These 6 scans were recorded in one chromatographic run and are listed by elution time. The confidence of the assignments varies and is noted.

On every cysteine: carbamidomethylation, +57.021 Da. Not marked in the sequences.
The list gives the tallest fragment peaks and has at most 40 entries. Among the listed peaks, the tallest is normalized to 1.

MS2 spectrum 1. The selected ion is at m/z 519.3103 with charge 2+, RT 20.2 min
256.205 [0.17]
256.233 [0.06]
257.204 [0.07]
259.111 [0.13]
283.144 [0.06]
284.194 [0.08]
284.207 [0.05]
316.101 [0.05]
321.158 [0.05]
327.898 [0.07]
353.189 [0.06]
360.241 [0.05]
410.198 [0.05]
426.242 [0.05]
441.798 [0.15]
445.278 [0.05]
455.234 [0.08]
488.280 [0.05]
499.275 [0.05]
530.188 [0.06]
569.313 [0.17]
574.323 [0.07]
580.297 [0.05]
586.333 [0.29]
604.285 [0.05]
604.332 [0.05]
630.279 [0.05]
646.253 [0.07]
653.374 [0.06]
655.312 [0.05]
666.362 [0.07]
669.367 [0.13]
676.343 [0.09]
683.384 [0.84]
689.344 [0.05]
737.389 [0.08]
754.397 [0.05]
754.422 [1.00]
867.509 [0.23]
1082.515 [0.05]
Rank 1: IGITLAGHQK (confidence 45%) or LGITLAGHQK (confidence 45%)
What each peak is, assuming the first: 256.205 a3, 284.194 b3, 653.374 y6, 737.389 y7-NH3, 754.422 y7, 867.509 y8

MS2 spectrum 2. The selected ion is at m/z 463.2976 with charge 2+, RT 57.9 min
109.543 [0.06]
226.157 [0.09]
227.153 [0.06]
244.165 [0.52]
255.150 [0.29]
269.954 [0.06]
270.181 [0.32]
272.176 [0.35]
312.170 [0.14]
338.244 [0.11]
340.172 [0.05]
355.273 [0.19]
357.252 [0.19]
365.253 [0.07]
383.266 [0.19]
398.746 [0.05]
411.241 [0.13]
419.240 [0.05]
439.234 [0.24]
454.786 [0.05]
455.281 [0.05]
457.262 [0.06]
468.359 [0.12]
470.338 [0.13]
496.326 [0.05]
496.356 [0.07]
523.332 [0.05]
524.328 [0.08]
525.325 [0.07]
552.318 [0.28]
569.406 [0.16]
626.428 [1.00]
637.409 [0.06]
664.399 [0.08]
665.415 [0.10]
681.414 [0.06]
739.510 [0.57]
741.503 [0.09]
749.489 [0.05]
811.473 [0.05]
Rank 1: WLGVLLPK (confidence 99%)
Mods: none | Molecular formula: C47H76N10O9 | Calculated mass: 924.5797 Da | Share of listed intensity explained: 56% | Taxon: Homo sapiens
What each peak is: 226.157 y2-H2O, 244.165 y2, 270.181 LGV internal, 272.176 a2, 357.252 y3, 383.266 LGVL internal, 454.786 parent-NH3^2, 470.338 y4, 569.406 y5, 626.428 y6, 739.510 y7

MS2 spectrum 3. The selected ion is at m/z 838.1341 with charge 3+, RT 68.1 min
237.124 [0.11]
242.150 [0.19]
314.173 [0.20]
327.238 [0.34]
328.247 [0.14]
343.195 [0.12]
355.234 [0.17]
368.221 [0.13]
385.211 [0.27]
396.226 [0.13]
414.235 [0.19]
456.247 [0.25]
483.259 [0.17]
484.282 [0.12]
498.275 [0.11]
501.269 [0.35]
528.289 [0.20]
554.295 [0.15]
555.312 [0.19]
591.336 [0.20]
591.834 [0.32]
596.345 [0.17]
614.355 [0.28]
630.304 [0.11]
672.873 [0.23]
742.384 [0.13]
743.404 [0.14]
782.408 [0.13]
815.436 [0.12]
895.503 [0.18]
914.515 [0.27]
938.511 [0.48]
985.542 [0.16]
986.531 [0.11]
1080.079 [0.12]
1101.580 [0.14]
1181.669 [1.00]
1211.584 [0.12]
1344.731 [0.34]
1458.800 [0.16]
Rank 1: VAALEASGTLAALYPVAFSSHLVPK (confidence 90%)
Mods: none | Molecular formula: C117H186N28O33 | Calculated mass: 2511.3737 Da | Share of listed intensity explained: 49% | Taxon: Homo sapiens
What each peak is: 242.150 b3, 314.173 ALE internal, 327.238 a4, 343.195 GTLA internal, 355.234 b4, 385.211 AALE internal, 484.282 b5, 555.312 b6, 591.336 y11^2, 672.873 y12^2, 782.408 b9-H2O, 895.503 b10-H2O, 914.515 y8, 985.542 y9, 1181.669 y11, 1344.731 y12

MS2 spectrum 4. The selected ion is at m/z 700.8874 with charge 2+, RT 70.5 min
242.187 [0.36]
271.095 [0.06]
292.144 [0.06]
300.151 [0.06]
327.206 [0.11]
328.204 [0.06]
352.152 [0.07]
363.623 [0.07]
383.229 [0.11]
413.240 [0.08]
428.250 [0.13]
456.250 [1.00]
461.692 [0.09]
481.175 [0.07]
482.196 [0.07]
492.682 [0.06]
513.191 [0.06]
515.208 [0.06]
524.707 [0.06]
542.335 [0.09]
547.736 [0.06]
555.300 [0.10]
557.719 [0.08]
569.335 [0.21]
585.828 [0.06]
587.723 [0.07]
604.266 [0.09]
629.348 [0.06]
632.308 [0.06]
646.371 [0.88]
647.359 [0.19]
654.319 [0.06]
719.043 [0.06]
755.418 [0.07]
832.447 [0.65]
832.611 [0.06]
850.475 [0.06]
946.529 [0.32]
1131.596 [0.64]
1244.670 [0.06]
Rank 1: LRGELDIAKEEK (confidence 35%) or anything else (confidence 65%)
What each peak is: 413.240 LDIA internal, 428.250 DIAK internal, 456.250 b4, 569.335 b5, 832.447 y7, 850.475 b8-H2O, 1131.596 y10

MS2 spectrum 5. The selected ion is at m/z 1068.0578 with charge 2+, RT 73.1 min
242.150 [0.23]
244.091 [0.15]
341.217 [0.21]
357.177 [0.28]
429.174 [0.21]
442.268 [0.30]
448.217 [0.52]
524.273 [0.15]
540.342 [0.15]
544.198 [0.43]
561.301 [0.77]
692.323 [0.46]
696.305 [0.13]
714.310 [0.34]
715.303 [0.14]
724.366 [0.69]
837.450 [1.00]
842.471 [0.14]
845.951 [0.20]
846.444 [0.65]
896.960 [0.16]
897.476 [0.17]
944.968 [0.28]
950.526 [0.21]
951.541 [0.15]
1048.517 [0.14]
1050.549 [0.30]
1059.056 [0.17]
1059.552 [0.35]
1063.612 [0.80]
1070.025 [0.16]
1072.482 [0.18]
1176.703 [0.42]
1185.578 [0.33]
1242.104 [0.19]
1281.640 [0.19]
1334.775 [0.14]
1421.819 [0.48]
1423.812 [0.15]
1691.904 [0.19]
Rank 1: DQANDGLSSALLILYLDSAR (confidence 99%)
Mods: none | Molecular formula: C92H151N25O33 | Calculated mass: 2134.0906 Da | Share of listed intensity explained: 61% | Taxon: Homo sapiens
What each peak is: 244.091 b2, 429.174 b4, 448.217 y4, 544.198 b5, 561.301 y5, 696.305 b7-H2O, 714.310 b7, 724.366 y6, 837.450 y7, 950.526 y8, 1059.056 parent-H2O^2, 1059.552 parent-NH3^2, 1063.612 y9, 1072.482 b11, 1176.703 y10, 1185.578 b12, 1281.640 b13-NH3, 1334.775 y12, 1421.819 y13

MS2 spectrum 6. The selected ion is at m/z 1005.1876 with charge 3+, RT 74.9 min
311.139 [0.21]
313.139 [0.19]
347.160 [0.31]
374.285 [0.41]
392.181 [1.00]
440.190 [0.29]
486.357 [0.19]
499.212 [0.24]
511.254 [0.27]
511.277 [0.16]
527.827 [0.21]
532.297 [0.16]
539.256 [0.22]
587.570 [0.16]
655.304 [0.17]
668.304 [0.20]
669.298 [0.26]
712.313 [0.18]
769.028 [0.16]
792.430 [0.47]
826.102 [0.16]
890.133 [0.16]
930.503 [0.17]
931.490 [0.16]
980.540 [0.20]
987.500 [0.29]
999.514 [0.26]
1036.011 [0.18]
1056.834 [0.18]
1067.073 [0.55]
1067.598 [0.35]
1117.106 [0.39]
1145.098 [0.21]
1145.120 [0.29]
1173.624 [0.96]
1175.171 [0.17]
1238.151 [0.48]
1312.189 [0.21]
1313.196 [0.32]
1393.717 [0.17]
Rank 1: DLYFEGGVSSVYLWDLDHGFAGVILIK (confidence 90%)
Mods: none | Molecular formula: C144H209N31O40 | Calculated mass: 3012.5273 Da | Share of listed intensity explained: 48% | Taxon: Homo sapiens
What each peak is: 311.139 YF internal, 392.181 b3, 486.357 y4, 511.254 a4, 527.827 y10^2, 539.256 b4, 668.304 b5, 792.430 y14^2, 930.503 y16^2, 999.514 parent-NH3^3, 1067.073 y19^2, 1145.120 y21^2, 1173.624 y22^2, 1238.151 y23^2

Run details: Taxonomy: Homo sapiens. The sample: strain: FreeStyle 293-F; material: cells; treatment: vehicle (DMSO); time: 10 min. Digestion of the proteins employed trypsin.